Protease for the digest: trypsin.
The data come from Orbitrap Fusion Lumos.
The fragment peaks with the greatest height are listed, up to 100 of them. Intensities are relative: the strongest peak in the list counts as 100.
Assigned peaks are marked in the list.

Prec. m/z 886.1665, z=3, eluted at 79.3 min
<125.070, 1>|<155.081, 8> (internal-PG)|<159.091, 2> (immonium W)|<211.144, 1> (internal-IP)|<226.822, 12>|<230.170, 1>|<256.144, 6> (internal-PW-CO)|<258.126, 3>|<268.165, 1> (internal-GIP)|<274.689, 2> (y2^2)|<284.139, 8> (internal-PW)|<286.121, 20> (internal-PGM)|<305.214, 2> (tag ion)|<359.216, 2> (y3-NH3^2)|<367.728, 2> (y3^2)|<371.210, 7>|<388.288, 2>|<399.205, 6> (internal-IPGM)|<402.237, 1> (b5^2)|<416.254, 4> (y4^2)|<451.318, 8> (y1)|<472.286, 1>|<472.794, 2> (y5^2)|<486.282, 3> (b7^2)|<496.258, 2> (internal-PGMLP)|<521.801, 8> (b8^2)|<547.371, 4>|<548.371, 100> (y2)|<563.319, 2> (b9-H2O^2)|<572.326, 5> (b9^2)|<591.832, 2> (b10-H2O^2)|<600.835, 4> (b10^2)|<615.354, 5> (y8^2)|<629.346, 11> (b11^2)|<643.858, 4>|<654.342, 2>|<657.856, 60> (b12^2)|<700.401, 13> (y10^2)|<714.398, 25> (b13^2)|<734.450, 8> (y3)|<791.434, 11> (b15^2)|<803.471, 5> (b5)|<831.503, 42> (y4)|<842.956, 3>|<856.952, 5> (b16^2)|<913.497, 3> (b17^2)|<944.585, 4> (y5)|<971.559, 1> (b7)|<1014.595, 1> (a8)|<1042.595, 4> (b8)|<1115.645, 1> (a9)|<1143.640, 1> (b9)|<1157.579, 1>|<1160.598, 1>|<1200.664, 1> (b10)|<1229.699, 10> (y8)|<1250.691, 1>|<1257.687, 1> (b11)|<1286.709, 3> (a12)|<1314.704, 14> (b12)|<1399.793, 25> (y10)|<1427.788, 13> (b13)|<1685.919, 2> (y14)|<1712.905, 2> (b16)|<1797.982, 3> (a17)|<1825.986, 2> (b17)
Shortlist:
1. [TMTpro]-RAEAAPAATGGGIPGMLPWPK[TMTpro] [99%]
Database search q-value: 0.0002
Residues the ladder does not order: R1-A5, P6-A7, P14-G15